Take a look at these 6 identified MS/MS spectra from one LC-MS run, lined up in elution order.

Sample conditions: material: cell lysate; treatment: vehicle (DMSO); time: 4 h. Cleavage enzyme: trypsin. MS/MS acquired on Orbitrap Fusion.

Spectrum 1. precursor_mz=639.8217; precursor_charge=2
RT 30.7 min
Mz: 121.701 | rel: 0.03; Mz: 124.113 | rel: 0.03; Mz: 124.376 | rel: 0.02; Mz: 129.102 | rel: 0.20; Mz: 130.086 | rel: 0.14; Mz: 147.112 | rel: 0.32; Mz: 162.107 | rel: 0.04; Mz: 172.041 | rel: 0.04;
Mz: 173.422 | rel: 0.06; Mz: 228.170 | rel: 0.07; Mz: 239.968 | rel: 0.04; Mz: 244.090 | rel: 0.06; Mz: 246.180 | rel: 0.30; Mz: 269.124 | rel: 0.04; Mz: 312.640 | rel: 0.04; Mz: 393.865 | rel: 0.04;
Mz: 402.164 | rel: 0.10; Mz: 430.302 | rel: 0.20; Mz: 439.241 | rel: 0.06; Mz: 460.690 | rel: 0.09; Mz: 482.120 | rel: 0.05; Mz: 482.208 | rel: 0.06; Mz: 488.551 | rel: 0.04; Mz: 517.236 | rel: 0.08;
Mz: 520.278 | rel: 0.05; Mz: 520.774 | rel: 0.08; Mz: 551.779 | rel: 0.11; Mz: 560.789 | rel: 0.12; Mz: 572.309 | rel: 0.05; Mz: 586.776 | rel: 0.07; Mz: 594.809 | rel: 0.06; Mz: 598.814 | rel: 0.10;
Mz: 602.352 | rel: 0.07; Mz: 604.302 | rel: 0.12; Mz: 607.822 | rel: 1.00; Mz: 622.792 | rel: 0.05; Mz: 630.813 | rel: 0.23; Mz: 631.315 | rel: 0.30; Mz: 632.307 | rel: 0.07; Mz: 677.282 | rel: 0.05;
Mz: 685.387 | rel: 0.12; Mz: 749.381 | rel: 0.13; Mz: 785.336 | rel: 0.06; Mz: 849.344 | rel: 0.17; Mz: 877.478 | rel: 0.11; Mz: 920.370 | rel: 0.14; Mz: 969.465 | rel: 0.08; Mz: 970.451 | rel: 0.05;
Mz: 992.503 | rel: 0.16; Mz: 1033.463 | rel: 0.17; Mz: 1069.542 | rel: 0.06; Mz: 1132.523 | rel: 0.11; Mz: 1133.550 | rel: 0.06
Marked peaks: {"147.112": "y1", "246.180": "y2", "430.302": "y4", "602.352": "y6", "749.381": "y7", "877.478": "y8", "439.241": "y8 2+", "992.503": "y9", "560.789": "y10 2+", "604.302": "y11 2+", "402.164": "b4", "677.282": "b6", "849.344": "b8", "920.370": "b9", "460.690": "b9 2+", "1033.463": "b10", "517.236": "b10 2+", "1132.523": "b11", "129.102": "y1-H2O", "130.086": "y1-NH3", "228.170": "y2-H2O", "685.387": "y7-CH4SO", "551.779": "y10-H2O 2+", "269.124": "b3-H2O", "785.336": "b8-CH4SO", "969.465": "b10-CH4SO", "607.822": "parent-CH4SO 2+", "630.813": "parent-H2O 2+", "631.315": "parent-NH3 2+", "244.090": "internal-QD"}
Possible peptides:
#1 ASQDKM[Oxidation]GDALVK (prob. 99%)

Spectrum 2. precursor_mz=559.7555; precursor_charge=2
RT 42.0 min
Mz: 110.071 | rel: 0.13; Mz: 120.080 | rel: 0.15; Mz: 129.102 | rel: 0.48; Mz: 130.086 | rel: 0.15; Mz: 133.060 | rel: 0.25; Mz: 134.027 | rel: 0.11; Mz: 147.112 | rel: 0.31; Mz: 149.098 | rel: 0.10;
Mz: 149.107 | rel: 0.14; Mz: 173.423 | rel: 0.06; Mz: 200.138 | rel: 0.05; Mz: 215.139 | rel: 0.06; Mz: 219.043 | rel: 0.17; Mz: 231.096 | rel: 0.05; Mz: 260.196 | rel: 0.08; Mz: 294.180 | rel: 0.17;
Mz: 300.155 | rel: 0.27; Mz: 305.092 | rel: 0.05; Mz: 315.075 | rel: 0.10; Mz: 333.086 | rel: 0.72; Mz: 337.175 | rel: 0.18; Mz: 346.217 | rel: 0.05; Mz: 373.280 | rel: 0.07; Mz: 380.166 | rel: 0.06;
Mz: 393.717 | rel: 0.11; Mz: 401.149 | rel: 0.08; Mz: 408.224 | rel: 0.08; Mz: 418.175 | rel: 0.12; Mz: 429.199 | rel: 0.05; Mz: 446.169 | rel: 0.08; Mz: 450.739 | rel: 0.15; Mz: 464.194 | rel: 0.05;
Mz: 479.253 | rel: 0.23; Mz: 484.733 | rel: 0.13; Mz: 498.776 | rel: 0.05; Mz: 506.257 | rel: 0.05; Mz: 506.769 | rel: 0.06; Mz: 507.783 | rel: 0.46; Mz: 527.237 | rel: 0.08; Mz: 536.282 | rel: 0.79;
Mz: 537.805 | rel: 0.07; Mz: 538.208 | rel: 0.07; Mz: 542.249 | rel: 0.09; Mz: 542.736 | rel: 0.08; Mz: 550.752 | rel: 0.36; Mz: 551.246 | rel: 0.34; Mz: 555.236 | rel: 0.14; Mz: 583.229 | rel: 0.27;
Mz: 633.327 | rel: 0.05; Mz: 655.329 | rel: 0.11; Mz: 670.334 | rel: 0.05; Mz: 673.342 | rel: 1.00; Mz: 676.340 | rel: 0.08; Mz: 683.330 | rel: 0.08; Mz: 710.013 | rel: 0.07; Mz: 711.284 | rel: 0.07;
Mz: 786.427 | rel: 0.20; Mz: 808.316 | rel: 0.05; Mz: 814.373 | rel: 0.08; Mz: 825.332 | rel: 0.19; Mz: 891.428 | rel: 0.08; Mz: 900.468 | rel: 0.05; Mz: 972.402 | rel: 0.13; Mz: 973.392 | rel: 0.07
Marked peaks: {"147.112": "y1", "294.180": "y2", "408.224": "y3", "479.253": "y4", "536.282": "y5", "673.342": "y6", "337.175": "y6 2+", "786.427": "y7", "393.717": "y7 2+", "900.468": "y8", "450.739": "y8 2+", "219.043": "b2", "333.086": "b3", "446.169": "b4", "583.229": "b5", "711.284": "b7", "825.332": "b8", "972.402": "b9", "129.102": "y1-H2O", "130.086": "y1-NH3", "315.075": "b3-H2O", "808.316": "b8-NH3", "134.027": "a1", "305.092": "a3", "418.175": "a4", "555.236": "a5", "550.752": "parent-H2O 2+", "551.246": "parent-NH3 2+", "380.166": "internal-HGAN", "110.071": "H immonium", "120.080": "F immonium"}
Possible peptides:
#1 C[+58.0055]GNIHGANFK (prob. 90%)
From protein: L-2-amino-thiazoline-4-carboxylic acid hydrolase (WMQ36_19635, A0ABV1D9Y3)

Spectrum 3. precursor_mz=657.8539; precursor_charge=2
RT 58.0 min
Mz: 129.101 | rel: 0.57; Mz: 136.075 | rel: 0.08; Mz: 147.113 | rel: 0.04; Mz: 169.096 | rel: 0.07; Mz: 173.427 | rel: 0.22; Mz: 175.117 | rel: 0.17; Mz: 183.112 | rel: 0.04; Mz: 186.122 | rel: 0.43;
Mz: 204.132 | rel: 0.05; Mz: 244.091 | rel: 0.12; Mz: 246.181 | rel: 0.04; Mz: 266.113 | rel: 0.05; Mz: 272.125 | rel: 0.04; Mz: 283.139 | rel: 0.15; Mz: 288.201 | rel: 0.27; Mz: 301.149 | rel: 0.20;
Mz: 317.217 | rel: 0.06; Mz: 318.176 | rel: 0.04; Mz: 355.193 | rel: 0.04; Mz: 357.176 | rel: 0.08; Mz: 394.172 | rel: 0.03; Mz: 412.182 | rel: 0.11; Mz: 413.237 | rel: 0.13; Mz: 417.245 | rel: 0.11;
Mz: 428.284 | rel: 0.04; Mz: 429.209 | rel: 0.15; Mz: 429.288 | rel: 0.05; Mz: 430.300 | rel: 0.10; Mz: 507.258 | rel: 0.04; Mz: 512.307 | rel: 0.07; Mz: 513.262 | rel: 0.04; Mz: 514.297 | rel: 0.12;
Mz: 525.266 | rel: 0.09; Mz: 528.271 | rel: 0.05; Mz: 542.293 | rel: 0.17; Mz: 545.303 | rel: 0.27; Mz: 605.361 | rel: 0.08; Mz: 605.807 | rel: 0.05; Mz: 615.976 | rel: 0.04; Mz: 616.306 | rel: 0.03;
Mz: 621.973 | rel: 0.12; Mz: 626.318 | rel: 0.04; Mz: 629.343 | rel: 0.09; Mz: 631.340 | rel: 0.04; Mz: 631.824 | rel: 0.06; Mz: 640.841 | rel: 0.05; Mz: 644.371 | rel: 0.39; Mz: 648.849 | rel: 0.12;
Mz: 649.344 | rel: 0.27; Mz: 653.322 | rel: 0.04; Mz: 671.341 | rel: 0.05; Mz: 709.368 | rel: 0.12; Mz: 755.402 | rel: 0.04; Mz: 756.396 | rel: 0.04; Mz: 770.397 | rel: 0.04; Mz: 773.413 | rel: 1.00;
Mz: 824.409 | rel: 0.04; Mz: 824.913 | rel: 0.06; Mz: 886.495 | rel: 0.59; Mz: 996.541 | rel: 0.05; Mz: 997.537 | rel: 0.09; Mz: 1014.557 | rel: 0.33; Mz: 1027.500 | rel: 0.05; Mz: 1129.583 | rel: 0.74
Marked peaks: {"175.117": "y1", "288.201": "y2", "417.245": "y3", "545.303": "y4", "644.371": "y5", "773.413": "y6", "886.495": "y7", "1014.557": "y8", "1129.583": "y9", "629.343": "y10 2+", "186.122": "b2", "301.149": "b3", "429.209": "b4", "542.293": "b5", "671.341": "b6", "770.397": "b7", "1027.500": "b9", "528.271": "y4-NH3", "755.402": "y6-H2O", "756.396": "y6-NH3", "996.541": "y8-H2O", "997.537": "y8-NH3", "169.096": "b2-NH3", "283.139": "b3-H2O", "412.182": "b4-NH3", "525.266": "b5-NH3", "653.322": "b6-H2O", "514.297": "a5", "648.849": "parent-H2O 2+", "649.344": "parent-NH3 2+", "244.091": "internal-DQ", "357.176": "internal-DQI"}
Possible peptides:
#1 GKDQIEVQELR (prob. 99%)
From protein: Elongation factor G (WMQ36_20370, A0ABV1DAC9)

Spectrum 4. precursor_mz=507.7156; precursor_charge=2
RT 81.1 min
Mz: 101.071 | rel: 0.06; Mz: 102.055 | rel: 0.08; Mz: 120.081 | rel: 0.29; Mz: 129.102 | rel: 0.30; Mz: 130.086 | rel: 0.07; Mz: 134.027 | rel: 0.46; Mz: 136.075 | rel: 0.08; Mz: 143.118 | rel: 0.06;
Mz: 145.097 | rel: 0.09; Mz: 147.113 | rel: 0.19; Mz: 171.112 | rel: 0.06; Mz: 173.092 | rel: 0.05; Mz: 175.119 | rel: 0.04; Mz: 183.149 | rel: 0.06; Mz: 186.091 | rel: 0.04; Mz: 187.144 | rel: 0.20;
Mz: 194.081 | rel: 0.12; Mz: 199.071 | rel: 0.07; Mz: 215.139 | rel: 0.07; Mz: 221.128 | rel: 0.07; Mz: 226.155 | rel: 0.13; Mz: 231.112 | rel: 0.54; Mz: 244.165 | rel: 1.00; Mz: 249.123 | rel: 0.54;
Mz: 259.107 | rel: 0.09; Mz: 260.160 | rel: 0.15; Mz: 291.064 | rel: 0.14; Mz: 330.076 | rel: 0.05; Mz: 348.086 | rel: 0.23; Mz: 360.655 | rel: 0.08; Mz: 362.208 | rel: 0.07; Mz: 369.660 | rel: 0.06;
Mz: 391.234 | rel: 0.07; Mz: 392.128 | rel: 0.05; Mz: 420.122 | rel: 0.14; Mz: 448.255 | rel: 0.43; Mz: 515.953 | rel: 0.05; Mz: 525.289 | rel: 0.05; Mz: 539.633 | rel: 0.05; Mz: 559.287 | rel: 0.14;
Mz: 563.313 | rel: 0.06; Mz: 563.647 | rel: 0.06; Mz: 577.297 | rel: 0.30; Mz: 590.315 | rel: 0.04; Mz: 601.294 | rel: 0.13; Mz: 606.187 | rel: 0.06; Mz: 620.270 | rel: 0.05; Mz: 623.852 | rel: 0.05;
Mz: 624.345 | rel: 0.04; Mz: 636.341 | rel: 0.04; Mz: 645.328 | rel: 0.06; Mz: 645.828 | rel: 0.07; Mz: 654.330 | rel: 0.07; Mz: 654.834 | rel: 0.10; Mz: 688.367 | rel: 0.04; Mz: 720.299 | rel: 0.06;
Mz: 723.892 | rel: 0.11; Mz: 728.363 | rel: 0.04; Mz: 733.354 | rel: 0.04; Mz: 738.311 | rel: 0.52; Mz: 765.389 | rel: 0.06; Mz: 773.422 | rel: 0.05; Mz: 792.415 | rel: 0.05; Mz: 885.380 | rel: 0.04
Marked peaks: {"147.113": "y1", "244.165": "y2", "391.234": "y3", "448.255": "y4", "577.297": "y5", "738.311": "y6", "369.660": "y6 2+", "885.380": "y7", "129.102": "y1-H2O", "130.086": "y1-NH3", "226.155": "y2-H2O", "559.287": "y5-H2O", "720.299": "y6-H2O", "360.655": "y6-H2O 2+", "259.107": "b2-H2O", "420.122": "b3-H2O", "606.187": "b5-H2O", "102.055": "a1", "249.123": "a2", "291.064": "internal-C[+58.0055]E", "330.076": "internal-C[+58.0055]EG-H2O", "348.086": "internal-C[+58.0055]EG", "120.081": "F immonium"}
Possible peptides:
#1 EFC[+58.0055]EGFPK (prob. 90%)

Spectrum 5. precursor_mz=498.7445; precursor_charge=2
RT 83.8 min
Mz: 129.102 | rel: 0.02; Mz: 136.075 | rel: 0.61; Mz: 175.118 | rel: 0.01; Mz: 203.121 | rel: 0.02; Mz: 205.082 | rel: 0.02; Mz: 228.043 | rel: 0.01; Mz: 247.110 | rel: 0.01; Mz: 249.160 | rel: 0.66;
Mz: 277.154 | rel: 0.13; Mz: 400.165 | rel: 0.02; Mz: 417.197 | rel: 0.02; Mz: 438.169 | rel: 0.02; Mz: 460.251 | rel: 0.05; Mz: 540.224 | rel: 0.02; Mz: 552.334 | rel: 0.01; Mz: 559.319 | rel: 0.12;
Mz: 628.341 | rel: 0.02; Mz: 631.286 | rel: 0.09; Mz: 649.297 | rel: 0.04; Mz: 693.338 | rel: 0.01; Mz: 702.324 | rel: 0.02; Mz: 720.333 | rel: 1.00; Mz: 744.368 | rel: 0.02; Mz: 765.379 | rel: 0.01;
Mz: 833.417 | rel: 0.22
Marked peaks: {"205.082": "y2", "460.251": "y4", "559.319": "y5", "720.333": "y6", "833.417": "y7", "277.154": "b2", "438.169": "b3", "693.338": "b5", "702.324": "y6-H2O", "249.160": "a2", "136.075": "Y immonium"}
Possible peptides:
#1 YLC[+58.0055]VRVDA (prob. 90%)

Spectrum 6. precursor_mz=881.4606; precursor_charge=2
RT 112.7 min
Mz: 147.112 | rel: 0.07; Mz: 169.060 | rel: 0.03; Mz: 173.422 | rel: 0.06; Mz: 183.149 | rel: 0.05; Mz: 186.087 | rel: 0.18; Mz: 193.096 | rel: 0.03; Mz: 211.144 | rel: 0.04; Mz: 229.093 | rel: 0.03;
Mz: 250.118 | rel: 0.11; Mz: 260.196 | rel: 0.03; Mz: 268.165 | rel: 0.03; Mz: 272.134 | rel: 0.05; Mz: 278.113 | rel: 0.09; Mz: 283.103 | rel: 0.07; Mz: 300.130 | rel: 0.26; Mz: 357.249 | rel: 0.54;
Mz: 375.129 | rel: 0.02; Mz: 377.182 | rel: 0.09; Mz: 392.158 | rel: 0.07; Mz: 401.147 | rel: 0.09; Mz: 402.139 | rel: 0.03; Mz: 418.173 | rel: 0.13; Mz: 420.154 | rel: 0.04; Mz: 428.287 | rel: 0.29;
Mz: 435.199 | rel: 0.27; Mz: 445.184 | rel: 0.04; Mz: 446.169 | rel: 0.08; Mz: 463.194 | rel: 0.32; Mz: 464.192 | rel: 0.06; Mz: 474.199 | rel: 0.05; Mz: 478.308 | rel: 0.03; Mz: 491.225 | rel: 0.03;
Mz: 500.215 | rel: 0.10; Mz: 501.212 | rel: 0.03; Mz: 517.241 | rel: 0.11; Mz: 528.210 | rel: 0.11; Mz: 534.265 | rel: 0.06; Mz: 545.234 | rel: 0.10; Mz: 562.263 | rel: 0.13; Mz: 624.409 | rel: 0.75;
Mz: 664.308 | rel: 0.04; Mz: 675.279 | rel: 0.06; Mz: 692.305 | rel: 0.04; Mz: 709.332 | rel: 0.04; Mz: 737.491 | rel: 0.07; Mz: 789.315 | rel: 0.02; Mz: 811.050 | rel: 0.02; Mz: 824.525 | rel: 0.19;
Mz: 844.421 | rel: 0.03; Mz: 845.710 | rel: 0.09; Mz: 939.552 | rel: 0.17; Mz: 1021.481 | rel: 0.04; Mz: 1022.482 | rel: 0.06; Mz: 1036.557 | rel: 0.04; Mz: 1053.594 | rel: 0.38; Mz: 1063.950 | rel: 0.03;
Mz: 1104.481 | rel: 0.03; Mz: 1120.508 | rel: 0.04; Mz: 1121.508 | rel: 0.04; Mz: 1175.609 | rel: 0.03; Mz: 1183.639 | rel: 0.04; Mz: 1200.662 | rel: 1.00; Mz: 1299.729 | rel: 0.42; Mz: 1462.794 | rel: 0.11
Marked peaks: {"147.112": "y1", "260.196": "y2", "357.249": "y3", "428.287": "y4", "624.409": "y6", "737.491": "y7", "824.525": "y8", "939.552": "y9", "1053.594": "y10", "1200.662": "y11", "1299.729": "y12", "1462.794": "y13", "186.087": "b2", "300.130": "b3", "463.194": "b4", "562.263": "b5", "709.332": "b6", "1183.639": "y11-NH3", "169.060": "b2-NH3", "283.103": "b3-NH3", "445.184": "b4-H2O", "446.169": "b4-NH3", "545.234": "b5-NH3", "692.305": "b6-NH3", "1120.508": "b10-H2O", "272.134": "a3", "435.199": "a4", "534.265": "a5", "183.149": "internal-LP-CO", "211.144": "internal-LP", "229.093": "internal-NN", "250.118": "internal-NY-CO", "268.165": "internal-PVA", "278.113": "internal-NY", "377.182": "internal-NYV", "392.158": "internal-NNY", "491.225": "internal-NNYV", "1121.508": "b10-H2O isotope"}
Possible peptides:
#1 ANNYVFNDSLPVAPLK (prob. 99%)